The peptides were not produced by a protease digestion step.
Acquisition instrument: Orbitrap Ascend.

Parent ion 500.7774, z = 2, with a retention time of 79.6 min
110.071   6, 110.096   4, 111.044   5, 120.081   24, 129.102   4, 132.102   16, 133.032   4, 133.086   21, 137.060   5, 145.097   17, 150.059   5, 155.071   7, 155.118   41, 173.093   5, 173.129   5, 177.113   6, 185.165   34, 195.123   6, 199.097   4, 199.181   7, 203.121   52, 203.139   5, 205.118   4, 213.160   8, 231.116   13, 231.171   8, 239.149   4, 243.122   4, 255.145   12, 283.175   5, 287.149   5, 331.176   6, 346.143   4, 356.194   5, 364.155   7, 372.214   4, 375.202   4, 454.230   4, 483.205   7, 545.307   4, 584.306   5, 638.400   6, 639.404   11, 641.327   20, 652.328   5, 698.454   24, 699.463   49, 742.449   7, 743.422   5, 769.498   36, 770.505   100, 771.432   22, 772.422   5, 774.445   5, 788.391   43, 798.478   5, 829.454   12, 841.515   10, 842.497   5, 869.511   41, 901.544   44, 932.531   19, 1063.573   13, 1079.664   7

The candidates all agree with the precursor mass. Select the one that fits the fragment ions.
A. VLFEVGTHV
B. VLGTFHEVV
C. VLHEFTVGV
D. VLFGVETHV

Choice D (VLFGVETHV). Matched b and y ions per candidate: 5 for A, 2 for B, 2 for C and 7 for D.

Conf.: almost certain, 99%
Fragment assignments: y2 = 255.145, y3 = 356.194, y4^2+ = 243.122, y5 = 584.306, y6 = 641.327, y7 = 788.391, b2 = 213.160, a2 = 185.165, H immonium = 110.071, F immonium = 120.081